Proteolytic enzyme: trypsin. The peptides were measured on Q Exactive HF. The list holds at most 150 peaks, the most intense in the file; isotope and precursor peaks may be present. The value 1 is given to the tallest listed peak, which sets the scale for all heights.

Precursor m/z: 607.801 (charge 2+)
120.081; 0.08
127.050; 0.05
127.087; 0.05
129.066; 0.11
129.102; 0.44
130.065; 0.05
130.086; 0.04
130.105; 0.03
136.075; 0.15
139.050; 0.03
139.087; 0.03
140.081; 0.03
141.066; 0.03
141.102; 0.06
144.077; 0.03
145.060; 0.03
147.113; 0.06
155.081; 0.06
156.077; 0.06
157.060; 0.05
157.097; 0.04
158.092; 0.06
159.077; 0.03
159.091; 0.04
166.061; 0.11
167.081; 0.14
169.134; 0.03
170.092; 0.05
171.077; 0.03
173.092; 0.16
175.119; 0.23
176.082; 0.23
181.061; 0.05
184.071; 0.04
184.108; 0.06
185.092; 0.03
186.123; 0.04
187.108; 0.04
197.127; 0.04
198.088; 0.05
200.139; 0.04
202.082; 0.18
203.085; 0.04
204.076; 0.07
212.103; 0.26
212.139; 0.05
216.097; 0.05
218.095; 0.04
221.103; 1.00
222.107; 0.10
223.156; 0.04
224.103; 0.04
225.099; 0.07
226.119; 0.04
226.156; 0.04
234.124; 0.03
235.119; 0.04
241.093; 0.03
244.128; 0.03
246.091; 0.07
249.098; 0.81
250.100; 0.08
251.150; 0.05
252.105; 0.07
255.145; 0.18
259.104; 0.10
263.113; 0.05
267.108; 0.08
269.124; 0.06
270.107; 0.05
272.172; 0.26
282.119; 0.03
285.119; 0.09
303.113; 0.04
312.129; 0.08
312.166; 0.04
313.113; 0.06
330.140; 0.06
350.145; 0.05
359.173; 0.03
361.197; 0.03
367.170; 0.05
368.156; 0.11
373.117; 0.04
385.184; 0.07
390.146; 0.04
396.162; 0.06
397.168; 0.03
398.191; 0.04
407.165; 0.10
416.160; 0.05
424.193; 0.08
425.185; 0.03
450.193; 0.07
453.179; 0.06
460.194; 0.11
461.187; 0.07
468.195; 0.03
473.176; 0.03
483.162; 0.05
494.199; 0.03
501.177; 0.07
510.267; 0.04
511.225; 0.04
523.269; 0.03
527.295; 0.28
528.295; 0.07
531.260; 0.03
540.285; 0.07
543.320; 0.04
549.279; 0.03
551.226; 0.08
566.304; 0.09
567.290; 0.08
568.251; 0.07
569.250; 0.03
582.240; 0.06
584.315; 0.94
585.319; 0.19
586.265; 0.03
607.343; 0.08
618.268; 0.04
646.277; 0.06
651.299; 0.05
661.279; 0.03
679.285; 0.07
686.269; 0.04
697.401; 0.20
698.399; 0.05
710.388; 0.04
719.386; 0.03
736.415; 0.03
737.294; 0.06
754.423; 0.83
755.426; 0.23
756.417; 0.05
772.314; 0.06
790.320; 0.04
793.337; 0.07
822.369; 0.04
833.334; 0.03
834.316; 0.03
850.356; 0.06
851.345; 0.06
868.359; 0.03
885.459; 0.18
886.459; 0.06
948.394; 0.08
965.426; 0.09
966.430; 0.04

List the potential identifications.
- AGSNMGIGPGTPR	99%

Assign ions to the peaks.
584.315 y6
754.423 y8
527.295 y5
272.172 y2
212.103 internal GPG
755.426 y8 13C
175.119 y1
697.401 y7
585.319 y6 13C
255.145 y2-NH3
885.459 y9
129.066 b2
259.104 internal GSN
566.304 y6-H2O
567.290 y6-NH3
312.129 b4-H2O
461.187 b5
528.295 y5 13C
501.177 b6-NH3
886.459 y9 13C
330.140 b4
158.092 y1-NH3
313.113 b4-NH3
216.097 b3
698.399 y7 13C
198.088 b3-H2O
390.146 internal GSNM
510.267 y5-NH3
303.113 internal NMG
736.415 y8-H2O
359.173 internal MGIG
241.093 internal GSN-H2O

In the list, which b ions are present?
b2, b3, b4 and b5.

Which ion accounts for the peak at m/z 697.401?
At m/z 697.401: y7, corresponding to the last 7 residues (IGPGTPR), charge 1+.

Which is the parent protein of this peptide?
MIF4G domain-containing protein (CNMCM8927_003300, A0AAN5YWZ3, Aspergillus lentulus), residues 1010 to 1022; it is shared, with other genes numbering 2.